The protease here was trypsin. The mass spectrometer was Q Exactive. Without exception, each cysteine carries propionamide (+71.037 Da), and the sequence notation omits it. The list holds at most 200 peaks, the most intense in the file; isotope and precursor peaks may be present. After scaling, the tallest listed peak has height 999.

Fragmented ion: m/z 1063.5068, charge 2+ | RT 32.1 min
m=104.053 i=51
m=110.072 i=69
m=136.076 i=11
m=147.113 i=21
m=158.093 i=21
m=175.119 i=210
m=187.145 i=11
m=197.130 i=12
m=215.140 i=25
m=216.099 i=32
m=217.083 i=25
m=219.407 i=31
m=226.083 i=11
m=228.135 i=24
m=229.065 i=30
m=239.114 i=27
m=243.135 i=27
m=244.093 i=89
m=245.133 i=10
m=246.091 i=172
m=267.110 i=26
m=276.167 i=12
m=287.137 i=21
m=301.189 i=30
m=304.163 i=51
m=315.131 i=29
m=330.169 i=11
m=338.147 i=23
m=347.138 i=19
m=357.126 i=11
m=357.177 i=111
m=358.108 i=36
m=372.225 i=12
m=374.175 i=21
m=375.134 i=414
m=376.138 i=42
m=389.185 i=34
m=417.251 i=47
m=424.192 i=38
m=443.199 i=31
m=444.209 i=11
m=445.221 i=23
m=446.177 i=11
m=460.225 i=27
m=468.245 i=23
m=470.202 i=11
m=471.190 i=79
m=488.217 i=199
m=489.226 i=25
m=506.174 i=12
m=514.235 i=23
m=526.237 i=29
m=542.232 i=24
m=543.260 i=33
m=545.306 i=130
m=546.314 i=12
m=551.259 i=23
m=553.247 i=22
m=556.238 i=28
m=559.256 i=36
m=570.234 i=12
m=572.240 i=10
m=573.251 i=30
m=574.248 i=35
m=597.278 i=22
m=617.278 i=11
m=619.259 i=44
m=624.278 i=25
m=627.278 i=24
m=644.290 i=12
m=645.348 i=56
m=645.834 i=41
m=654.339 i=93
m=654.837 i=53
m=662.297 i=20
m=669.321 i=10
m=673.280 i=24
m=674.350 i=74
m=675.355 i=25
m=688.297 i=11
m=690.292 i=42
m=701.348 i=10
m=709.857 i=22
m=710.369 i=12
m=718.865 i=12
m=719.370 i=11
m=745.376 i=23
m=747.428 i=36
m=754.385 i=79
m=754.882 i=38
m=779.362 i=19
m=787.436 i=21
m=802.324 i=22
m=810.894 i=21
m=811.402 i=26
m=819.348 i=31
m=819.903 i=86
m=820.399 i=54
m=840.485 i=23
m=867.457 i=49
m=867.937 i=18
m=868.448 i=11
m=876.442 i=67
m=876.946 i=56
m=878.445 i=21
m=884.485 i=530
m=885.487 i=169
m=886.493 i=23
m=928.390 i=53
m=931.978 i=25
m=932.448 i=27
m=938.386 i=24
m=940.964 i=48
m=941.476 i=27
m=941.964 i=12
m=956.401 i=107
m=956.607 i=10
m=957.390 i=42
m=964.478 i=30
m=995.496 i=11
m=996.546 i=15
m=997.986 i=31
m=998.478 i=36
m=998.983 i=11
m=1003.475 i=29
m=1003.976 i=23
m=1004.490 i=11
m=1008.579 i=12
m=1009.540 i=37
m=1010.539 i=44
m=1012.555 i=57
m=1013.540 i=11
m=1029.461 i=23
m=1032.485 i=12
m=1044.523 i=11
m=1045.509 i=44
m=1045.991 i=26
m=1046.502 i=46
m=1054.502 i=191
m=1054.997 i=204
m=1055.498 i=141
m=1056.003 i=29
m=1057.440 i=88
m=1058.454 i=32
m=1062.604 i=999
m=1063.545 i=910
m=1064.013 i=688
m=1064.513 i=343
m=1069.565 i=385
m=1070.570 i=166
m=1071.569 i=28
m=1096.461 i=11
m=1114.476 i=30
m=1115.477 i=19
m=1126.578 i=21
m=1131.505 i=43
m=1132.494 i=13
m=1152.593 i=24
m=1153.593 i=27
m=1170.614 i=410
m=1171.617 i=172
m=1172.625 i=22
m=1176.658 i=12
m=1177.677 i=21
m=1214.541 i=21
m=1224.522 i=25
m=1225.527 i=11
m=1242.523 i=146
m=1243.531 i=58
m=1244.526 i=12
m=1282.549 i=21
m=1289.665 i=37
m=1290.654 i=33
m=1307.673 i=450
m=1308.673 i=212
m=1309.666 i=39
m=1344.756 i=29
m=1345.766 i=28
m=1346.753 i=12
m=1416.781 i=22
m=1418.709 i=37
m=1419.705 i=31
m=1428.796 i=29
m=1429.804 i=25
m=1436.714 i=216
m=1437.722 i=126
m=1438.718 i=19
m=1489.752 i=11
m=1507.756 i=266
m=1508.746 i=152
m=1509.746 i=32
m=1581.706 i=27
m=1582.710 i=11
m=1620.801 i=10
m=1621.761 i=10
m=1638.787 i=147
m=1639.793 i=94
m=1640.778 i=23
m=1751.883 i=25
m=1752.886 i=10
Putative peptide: MNELMAEHTGQPLEQIER
P(correct): 99%
Also possible: none
Modified residues: none
Calculated mass: 2124.9932 Da
Explained intensity: 61%
Backbone bonds with an ion: 17 of 17
Identified fragments:
884.485: y7+
1307.673: y11+
375.134: b3+
1170.614: y10+
1069.565: y9+
1507.756: y13+
1436.714: y12+
1308.673: y11+ M+1
175.119: y1+
1054.997: p-H2O++ M+1
488.217: b4+
1054.502: p-H2O++
246.091: b2+
1171.617: y10+ M+1
885.487: y7+ M+1
1070.570: y9+ M+1
1638.787: y14+
1242.523: b11+
1055.498: p-H2O++ M+2
545.306: y4+
1437.722: y12+ M+1
357.177: int NEL
956.401: b8+
1639.793: y14+ M+1
654.339: y11++
244.093: int NE
1057.440: b9+
819.903: y14++
754.385: y13++
471.190: b4-NH3+
674.350: y5+
110.072: imm H
876.442: y15++
1243.531: b11+ M+1
1012.555: y8+
876.946: y15++ M+1
820.399: y14++ M+1
654.837: y11++ M+1
304.163: y2+
104.053: imm M
867.457: y7-NH3+
940.964: y16++
417.251: y3+
619.259: b5+
690.292: b6+
376.138: b3+ M+1
645.834: y11-NH3++
1309.666: y11+ M+2
424.192: int HTGQ
754.882: y13++ M+1
1418.709: y12-H2O+
1289.665: y11-H2O+
358.108: b3-NH3+
216.099: int NE-CO
997.986: y17++
819.348: b7+
1419.705: y12-H2O+ M+1
229.065: b2-NH3+
1114.476: b10+
1056.003: p-H2O++ M+3
1071.569: y9+ M+2
239.114: int HT
460.225: a4+
243.135: int EL
1153.593: y10-NH3+
1581.706: b14+
932.448: y16-NH3++
267.110: int EH
811.402: y14-H2O++ M+1
1224.522: b11-H2O+
675.355: y5+ M+1
1751.883: y15+
215.140: int EL-CO
938.386: b8-H2O+
1152.593: y10-H2O+
886.493: y7+ M+2
745.376: y13-H2O++
468.245: int QPLE
338.147: int AEH
709.857: y12-H2O++
1172.625: y10+ M+2
810.894: y14-H2O++
287.137: y2-NH3+
787.436: y6+
158.093: y1-NH3+
374.175: int ELM
662.297: a6+
1115.477: b10+ M+1
347.138: a3+
1438.718: y12+ M+2
867.937: y15-NH3++
546.314: y4+ M+1
718.865: y12++
1244.526: b11+ M+2
710.369: int PLEQIE
1225.527: b11-H2O+ M+1
1489.752: y13-H2O+
1096.461: b10-H2O+
226.083: int NE-H2O
357.126: b3-H2O+
719.370: y12++ M+1
1582.710: b14+ M+1
470.202: b4-H2O+
1621.761: y14-NH3+
245.133: int LM
1752.886: y15+ M+1
1620.801: y14-H2O+